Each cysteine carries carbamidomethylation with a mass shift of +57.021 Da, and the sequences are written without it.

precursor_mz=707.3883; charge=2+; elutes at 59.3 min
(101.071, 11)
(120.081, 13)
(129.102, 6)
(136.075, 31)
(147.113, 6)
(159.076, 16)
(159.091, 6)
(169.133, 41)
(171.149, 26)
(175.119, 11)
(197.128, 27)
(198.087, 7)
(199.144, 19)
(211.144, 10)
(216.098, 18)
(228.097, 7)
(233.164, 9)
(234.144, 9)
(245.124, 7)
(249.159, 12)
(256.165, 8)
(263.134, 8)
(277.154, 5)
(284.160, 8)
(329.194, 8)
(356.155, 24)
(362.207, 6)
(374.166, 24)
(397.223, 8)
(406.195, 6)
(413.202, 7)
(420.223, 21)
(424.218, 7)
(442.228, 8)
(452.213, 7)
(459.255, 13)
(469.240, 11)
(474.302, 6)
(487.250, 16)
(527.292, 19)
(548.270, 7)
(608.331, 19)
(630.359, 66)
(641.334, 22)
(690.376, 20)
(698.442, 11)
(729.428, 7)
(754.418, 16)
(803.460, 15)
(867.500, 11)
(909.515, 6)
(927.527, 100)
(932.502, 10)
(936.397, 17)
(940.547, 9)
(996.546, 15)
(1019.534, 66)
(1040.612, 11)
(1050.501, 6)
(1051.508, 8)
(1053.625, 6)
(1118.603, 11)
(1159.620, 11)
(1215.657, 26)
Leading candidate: TGSQLPTVPIWSK
Conf.: confident, 99%
Mods: none; Chemical formula: C65H104N16O19; Calculated monoisotopic mass: 1412.7664 Da; Mass error: -3.1 ppm; Explained intensity: 37%; Bond coverage: 8 of 12; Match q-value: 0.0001; Stretches of unproven order: T1-G2, S3-Q4, P6-T7, P9-I10
Fragment assignments: 927.527 -> y8, 630.359 -> y5, 374.166 -> b4, 356.155 -> b4-H2O, 420.223 -> y3, 159.076 -> b2, 487.250 -> b5, 459.255 -> a5, 101.071 -> imm Q, 469.240 -> b5-H2O, 1040.612 -> y9, 234.144 -> y2, 397.223 -> int PIW, 729.428 -> y6, 228.097 -> b3-H2O, 159.091 -> imm W, 909.515 -> y8-H2O, 147.113 -> y1, 129.102 -> y1-H2O
Another precursor seems to contribute: VVYLNQPIEVLK [z=2] - 199.144 -> b2, 362.207 -> b3, 698.442 -> y6, 940.547 -> y8, 1053.625 -> y9

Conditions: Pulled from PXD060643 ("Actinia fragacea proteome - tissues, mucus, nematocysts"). Species: Actinia fragacea. Sample conditions: material: nematocysts; extract: SDT buffer protein extract, trypsin digest. Cleaved with trypsin. Measured on Q Exactive HF.